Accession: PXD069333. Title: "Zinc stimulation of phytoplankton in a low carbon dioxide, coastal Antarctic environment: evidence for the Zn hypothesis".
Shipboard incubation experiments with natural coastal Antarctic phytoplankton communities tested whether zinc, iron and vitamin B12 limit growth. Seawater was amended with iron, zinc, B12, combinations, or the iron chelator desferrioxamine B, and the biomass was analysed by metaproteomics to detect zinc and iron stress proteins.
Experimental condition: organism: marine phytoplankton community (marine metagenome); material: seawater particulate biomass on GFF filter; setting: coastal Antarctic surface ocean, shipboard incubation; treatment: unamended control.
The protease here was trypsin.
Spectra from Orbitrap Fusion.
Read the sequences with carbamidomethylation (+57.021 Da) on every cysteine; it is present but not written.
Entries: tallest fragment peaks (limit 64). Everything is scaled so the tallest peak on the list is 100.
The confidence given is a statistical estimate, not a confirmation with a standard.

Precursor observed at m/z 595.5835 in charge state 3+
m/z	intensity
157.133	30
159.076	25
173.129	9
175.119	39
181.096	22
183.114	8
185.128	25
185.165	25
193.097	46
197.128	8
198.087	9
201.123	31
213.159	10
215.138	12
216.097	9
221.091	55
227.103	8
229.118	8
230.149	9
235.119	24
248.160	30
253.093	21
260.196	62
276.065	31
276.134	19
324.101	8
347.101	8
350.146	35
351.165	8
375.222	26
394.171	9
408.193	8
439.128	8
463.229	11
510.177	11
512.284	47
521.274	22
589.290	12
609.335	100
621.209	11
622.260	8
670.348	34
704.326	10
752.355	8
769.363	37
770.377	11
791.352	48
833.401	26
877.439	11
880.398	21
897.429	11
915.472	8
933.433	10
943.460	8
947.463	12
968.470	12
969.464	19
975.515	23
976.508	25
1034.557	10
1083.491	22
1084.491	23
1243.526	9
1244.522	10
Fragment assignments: 260.196 (y(2) +IK); 375.222 (y(3) +D); 512.284 (y(4) +H); 609.335 (y(5) +P); 769.363 (y(6) +C); 897.429 (y(7) +Q); 968.470 (y(8) +A); 1083.491 (y(9) +D); 1243.526 (y(10) +C); 622.260 (y(10)^2); 221.091 (b(2) +YG); 880.398 (y(7)-17); 193.097 (a(2)); 198.087 (internal GTG-18); 216.097 (internal GTG); 347.101 (internal CDA); 350.146 (internal PHD); 439.128 (internal YCD); 463.229 (internal PHDI); 510.177 (internal CPHD); 1084.491 (y(9) 13C); 1244.522 (y(10) 13C)
Sequence: YGTGYCDAQCPHDIK [firm]
Mods: only the fixed ones
Elemental formula: C75H109N21O26S2
Theoretical neutral mass: 1783.7294 Da
Precursor error: -0.4 ppm
Share of listed intensity explained: 44%
Cleavages seen: 10 of 14
Measured neutral mass: 1783.729 Da
Residues whose order the peaks leave open: Y1-G2, T3-Y5, I14-K15